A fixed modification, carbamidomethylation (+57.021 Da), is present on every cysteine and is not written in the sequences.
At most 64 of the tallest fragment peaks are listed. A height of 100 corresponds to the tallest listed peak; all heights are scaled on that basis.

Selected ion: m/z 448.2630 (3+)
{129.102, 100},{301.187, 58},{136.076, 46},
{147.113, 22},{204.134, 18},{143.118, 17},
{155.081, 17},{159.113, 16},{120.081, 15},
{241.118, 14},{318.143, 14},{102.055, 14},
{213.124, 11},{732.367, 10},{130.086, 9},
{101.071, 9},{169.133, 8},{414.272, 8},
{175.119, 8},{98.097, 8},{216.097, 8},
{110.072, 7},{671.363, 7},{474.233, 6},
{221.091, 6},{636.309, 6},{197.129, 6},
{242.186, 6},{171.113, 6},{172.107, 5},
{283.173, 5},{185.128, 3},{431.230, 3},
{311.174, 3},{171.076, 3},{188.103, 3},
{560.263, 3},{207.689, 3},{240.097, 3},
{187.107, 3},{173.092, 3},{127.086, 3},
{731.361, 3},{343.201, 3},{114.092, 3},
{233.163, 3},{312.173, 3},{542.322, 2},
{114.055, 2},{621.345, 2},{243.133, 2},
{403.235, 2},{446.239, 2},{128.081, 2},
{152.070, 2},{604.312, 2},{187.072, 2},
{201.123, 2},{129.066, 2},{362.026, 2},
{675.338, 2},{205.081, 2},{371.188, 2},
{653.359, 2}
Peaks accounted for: 147.113 [y1+], 204.134 [y2+], 301.187 [y3+], 414.272 [y4+], 242.186 [b2+], 129.102 [y1-H2O+], 130.086 [y1-NH3+], 187.107 [y2-NH3+], 653.359 [y6-H2O+], 318.143 [int PGY], 431.230 [int PGYL], 446.239 [int KPGY], 101.071 [imm(Q)], 102.055 [imm(E)], 136.076 [imm(Y)]
Suggested sequence: LKPGYLEQLPGK (0.99)
Mods: none
Elemental formula: C63H103N15O17
Mass error: +1.1 ppm
Intensity explained: 55%
Cleavages seen: 5 of 11
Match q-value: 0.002
Residues the ladder does not order: L1-K2, P3-Q8

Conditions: Taxonomy: Taeniopygia guttata. The sample: run type: fraction series; extract: RIPA buffer protein extract, SDS-PAGE in-gel tryptic digest. Enzyme used for proteolysis: trypsin. The measurements used Q Exactive as the mass spectrometer and HCD for fragmentation.